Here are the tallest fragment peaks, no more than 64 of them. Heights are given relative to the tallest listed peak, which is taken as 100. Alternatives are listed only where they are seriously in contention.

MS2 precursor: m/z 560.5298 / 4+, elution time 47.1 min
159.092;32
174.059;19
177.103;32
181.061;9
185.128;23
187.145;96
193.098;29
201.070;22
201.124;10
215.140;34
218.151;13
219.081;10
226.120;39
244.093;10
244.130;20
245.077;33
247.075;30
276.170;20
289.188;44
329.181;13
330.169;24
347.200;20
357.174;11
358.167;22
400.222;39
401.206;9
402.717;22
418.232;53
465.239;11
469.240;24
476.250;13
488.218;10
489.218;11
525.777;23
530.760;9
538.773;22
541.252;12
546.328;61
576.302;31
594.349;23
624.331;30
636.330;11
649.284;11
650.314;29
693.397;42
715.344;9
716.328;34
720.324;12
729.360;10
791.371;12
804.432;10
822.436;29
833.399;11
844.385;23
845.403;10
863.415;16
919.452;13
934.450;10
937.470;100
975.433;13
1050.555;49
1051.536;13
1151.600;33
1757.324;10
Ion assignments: {"y2": 218.151, "y3": 289.188, "y4": 418.232, "y5": 546.328, "y6": 693.397, "y6^2": 347.200, "y7": 822.436, "y8": 937.470, "y8^2": 469.240, "y9": 1050.555, "y9^2": 525.777, "y10": 1151.600, "y10^2": 576.302, "b2": 247.075, "b4": 489.218, "b8": 975.433, "b8^2": 488.218, "y2-17": 201.124, "y4-18": 400.222, "y4-17": 401.206, "y7-18": 804.432, "y7-18^2": 402.717, "y8-18": 919.452, "y11-17^2": 624.331, "b6-17^2": 358.167, "a2": 219.081, "internal IT-28": 187.145, "internal IT": 215.140, "internal DQ": 244.093, "internal DK": 244.130, "internal DE": 245.077, "internal FK": 276.170, "internal TLD": 330.169, "internal FKEA": 476.250}
Peptide: MDKNKDDQITLDEFKEAAK (high, 99%)
Elemental formula: C95H155N25O35S | Monoisotopic mass: 2238.0838 Da | Share of listed intensity explained: 65% | Bond coverage: 12 of 18 | Protein match: Visinin-like protein 1 (VSNL1, P62760) | Residues: 158-176

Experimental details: The material is from Homo sapiens. Experimental condition: material: cultured colon cancer cells; method: Q Exactive LC-MS/MS. The protein sample was treated with trypsin for digestion. Fragmented by HCD.